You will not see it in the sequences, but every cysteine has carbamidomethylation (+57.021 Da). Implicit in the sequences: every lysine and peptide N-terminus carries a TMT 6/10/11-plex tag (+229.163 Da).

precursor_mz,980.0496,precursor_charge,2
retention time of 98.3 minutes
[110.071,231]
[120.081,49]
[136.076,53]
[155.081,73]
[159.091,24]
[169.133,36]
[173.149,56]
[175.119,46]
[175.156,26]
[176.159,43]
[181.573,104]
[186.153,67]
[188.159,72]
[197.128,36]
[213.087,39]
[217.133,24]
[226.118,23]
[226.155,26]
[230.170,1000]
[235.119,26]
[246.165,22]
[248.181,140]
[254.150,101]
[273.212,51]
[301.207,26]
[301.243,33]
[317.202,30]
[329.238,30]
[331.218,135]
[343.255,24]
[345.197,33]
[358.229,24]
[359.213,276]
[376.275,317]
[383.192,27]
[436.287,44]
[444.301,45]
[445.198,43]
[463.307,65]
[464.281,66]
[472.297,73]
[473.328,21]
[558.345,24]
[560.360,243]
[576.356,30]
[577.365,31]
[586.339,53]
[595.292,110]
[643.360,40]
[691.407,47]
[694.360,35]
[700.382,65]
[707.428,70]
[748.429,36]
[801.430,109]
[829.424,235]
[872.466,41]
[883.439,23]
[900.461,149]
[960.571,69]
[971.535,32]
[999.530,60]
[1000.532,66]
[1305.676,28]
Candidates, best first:
1. ELNGGEAVPGVFPSK: 99%
Molecular formula: C83[13C]8H145N19[15N]2O26; Intensity explained: 63%; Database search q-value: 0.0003; Protein's organism: Mus musculus; Neutral mass: 1958.085 Da
Peak labels: 120.08: immonium F | 230.17: cleaved tag | 254.15: internal-VPG | 331.22: a1 | 359.21: b1 | 376.28: y1 | 444.30: a2 | 463.31: y2 | 472.30: b2 | 558.35: a3 | 560.36: y3 | 586.34: b3 | 643.36: b4 | 700.38: b5 | 707.43: y4 | 801.43: a6 | 829.42: b6 | 872.47: a7 | 883.44: b7-17 | 900.46: b7 | 960.57: y7 | 971.54: prec-17^2+ | 999.53: b8 | 1000.53: b8 M+1

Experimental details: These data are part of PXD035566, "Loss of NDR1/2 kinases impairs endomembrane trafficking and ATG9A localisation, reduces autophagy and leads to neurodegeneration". In terms of species, the sample is from Mus musculus. Experimental condition: strain: C57BL/6J background; material: hippocampus; time: postnatal day 20; extract: total proteome (phospho-enrichment flow-through), high-pH reversed-phase fraction; tmt mix: 5 control and 5 Ndr1/2 double knockout hippocampi; fraction: high-pH fraction 4. Protein digestion was performed with trypsin. Run on Orbitrap Eclipse, fragmented with HCD.